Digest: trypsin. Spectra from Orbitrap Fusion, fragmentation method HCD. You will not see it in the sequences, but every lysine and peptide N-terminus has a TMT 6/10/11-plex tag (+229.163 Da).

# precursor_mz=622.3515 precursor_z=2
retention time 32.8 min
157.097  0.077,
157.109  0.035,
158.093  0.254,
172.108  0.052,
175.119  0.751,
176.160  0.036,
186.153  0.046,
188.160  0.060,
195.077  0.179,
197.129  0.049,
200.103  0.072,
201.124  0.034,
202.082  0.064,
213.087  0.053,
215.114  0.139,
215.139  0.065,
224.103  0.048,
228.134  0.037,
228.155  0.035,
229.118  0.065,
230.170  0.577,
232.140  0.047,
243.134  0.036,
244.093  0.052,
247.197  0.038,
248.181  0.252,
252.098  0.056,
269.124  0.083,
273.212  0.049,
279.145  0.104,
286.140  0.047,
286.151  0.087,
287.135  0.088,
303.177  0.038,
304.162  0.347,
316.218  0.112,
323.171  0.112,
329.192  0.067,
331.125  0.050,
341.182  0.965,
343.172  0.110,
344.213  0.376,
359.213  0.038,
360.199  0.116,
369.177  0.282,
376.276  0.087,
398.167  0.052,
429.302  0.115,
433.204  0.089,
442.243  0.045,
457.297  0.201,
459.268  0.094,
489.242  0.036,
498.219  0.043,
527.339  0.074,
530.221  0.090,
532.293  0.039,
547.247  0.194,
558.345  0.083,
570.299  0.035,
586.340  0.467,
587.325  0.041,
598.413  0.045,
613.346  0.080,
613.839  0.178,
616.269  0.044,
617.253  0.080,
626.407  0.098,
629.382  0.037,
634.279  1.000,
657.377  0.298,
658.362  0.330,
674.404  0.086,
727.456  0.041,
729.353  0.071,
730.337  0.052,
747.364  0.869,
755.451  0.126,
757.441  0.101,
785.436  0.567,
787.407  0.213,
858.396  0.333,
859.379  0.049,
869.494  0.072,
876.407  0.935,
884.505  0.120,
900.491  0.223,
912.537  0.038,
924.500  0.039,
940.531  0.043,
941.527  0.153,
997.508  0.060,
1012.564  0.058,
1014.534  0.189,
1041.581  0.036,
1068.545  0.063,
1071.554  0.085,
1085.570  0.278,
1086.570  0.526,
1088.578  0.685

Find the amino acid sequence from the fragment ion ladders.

Precursor at m/z 622.3515 and 2+, hence neutral mass 1242.688 Da.

From a start of water plus a proton (19.018), the y ions read from the C-terminal end:
y1 175.119: +156.101 = R
y2 232.140: +57.021 = G
y3 303.177: +71.037 = A
y4 360.199: +57.022 = G
y5 459.268: +99.069 = V
y6 587.325: +128.057 = Q
y7 658.362: +71.037 = A
y8 787.407: +129.045 = E
y9 900.491: +113.084 = L/I
Remainder from the last y ion to MH+: 343.20 = N with the terminal +229.16

b series, read from the N-terminus, starting from a proton (1.007):
b1 344.213: +343.206 = N with the terminal +229.16
b2 457.297: +113.084 = L/I
b3 586.340: +129.043 = E
b4 657.377: +71.037 = A
b5 785.436: +128.059 = Q
b6 884.505: +99.069 = V
b7 941.527: +57.022 = G
b8 1012.564: +71.037 = A
(MH+ - H2O) less the final b ion: 213.12 = a gap that fits G + R, or N + V (order open)

NLEAQVGAGR, calculated mass 1242.688 Da, is the peptide that was matched. Note that the steps do not separate L from I.

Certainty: 99%
Annotation: y1 (175.12), cleaved tag (230.17), b5 (785.44), b3 (586.34), b1 (344.21), y7 (658.36), b4 (657.38), y1-NH3 (158.09), y9 (900.49), y8 (787.41), b2 (457.30), parent-NH3(2+) (613.84), b7 (941.53), y2-NH3 (215.11), b6 (884.51), y4 (360.20), a2 (429.30), a1 (316.22), y4-NH3 (343.17), a5 (757.44), y5 (459.27), y3-NH3 (286.15), a3 (558.35), parent-H2O(2+) (613.35), b8 (1012.56), y2 (232.14), y5-NH3 (442.24), y6 (587.33), b7-NH3 (924.50), y3 (303.18), a4 (629.38), internal-VGA (228.13), y1-H2O (157.11), y6-NH3 (570.30)